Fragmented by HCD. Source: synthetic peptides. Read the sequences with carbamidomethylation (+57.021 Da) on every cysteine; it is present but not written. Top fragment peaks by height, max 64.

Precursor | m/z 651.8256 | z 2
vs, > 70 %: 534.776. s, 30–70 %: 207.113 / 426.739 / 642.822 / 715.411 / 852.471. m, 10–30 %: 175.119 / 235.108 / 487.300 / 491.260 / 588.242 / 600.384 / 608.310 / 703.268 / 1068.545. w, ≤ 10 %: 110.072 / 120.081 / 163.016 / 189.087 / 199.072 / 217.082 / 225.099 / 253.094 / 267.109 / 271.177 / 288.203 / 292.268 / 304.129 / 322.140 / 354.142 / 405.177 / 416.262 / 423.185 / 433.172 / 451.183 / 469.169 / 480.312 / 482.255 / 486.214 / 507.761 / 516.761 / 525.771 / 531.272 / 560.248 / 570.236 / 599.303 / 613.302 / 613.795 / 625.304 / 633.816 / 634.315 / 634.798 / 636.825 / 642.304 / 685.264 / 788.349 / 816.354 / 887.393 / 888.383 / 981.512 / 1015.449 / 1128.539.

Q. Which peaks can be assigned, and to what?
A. y1 at 175.119, y2 at 288.203, y3 at 416.262, y4 at 487.300, y5 at 600.384, y6 at 715.411, y7 at 852.471, y7++ at 426.739, y8 at 981.512, y8++ at 491.260, y9 at 1068.545, y9++ at 534.776, y10++ at 608.310, b2 at 235.108, b3 at 322.140, b4 at 451.183, b5 at 588.242, b6 at 703.268, b7 at 816.354, b8 at 887.393, b9 at 1015.449, b10 at 1128.539, y2-NH3 at 271.177, y8-H2O++ at 482.255, y9-H2O++ at 525.771, y10-H2O++ at 599.303, b3-H2O at 304.129, b4-H2O at 433.172, b5-H2O at 570.236, b6-H2O at 685.264, a2 at 207.113, a4 at 423.185, a5 at 560.248, precursor-H2O++ at 642.822, int SE-CO at 189.087, int SE-H2O at 199.072, int SE at 217.082, int HD-CO at 225.099, int HD at 253.094, int EH at 267.109, int SEH at 354.142, int SEHD at 469.169, H immonium at 110.072, F immonium at 120.081

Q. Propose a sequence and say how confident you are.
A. SFSEHDLAQLR - 99%

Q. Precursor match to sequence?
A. The m/z calculates to 651.8255, so the error is +0.2 ppm.

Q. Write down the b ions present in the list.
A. b2, b3, b4, b5, b6, b7, b8, b9 and b10.

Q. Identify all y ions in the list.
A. y1, y2, y3, y4, y5, y6, y7, y8, y9 and y10.